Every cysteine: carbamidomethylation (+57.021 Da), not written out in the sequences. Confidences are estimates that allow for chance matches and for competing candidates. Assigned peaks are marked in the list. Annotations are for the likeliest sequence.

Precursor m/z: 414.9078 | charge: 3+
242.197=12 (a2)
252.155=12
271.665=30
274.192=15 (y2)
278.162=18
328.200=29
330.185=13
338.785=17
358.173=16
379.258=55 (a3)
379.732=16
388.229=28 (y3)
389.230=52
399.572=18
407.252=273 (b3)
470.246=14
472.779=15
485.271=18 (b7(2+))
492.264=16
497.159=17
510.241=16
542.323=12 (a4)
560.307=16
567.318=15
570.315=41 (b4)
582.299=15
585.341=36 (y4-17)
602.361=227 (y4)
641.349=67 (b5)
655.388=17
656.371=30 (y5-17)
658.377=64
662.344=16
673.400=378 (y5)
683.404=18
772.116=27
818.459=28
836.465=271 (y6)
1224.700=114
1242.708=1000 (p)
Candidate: RLHYAK(hib)NVR, probability 0.90
Theoretical neutral mass: 1241.6993 Da; Matched intensity: 80%; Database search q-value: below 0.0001; From protein: Ectonucleotide pyrophosphatase/phosphodiesterase family member 3 (Enpp3, Q6DYE8); Organism: Mus musculus; Measured neutral mass: 1241.702 Da; Order not shown by the fragments: R1-H3, V8-R9

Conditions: Taxon: Mus musculus. Sample details: material: kidney. The protease here was trypsin. Spectrometer: timsTOF Pro. Fragment m/z values are singly charged equivalents where a charge could be assigned, and as recorded otherwise.